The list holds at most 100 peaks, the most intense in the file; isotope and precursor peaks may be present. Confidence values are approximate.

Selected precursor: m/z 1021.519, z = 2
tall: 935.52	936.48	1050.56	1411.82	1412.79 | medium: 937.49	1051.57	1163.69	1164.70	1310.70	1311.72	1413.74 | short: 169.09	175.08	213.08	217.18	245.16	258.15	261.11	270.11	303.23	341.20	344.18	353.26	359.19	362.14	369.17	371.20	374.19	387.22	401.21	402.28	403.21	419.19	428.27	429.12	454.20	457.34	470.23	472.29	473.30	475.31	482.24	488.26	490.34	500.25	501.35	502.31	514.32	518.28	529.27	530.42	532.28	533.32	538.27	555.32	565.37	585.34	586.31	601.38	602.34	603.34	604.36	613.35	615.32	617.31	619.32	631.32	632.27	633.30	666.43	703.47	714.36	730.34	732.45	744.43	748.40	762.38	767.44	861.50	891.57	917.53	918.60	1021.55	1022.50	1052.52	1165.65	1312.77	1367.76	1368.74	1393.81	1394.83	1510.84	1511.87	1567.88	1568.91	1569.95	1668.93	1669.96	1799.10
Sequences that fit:
1. LMETGVTFIDPATTYVGAR [firm]
Elemental formula: C91H144N22O29S; Intensity explained: 71%; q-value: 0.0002; Precursor neutral mass: 2041.023 Da
Interpreted peaks: y1 at 175.08 | y3 at 303.23 | y4 at 402.28 | y5 at 565.37 | y6 at 666.43 | y7 at 767.44 | y9 at 935.52 | y10 at 1050.56 | y11 at 1163.69 | y12 at 1310.70 | y13 at 1411.82 | y14 at 1510.84 | y15 at 1567.88 | y16 at 1668.93 | b2 at 245.16 | b3 at 374.19 | b4 at 475.31 | b5 at 532.28 | b6 at 631.32 | b7 at 732.45 | y9-H2O at 917.53 | y9-NH3 at 918.60 | y13-H2O at 1393.81 | b5-H2O at 514.32 | b6-H2O at 613.35 | b7-H2O at 714.36 | b8-H2O at 861.50 | a2 at 217.18 | a6 at 603.34 | b5+i at 533.32 | b6+i at 632.27 | y9+i at 936.48 | y10+i at 1051.57 | y11+i at 1164.70 | y12+i at 1311.72 | y13-H2O+i at 1394.83 | y13+i at 1412.79 | y14+i at 1511.87 | y15+i at 1568.91

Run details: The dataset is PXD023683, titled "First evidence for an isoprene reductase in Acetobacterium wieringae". Conditions of this sample: organism: enrichment culture (Acetobacterium wieringae and Comamonas sp.); material: cells; medium: H2/bicarbonate minimal medium; treatment: no isoprene; time: 10 days. Cleavage enzyme: trypsin. Fragmentation was carried out by HCD, with Orbitrap Fusion Lumos as the instrument. Fragment masses are of low resolution, good to about 0.5 m/z.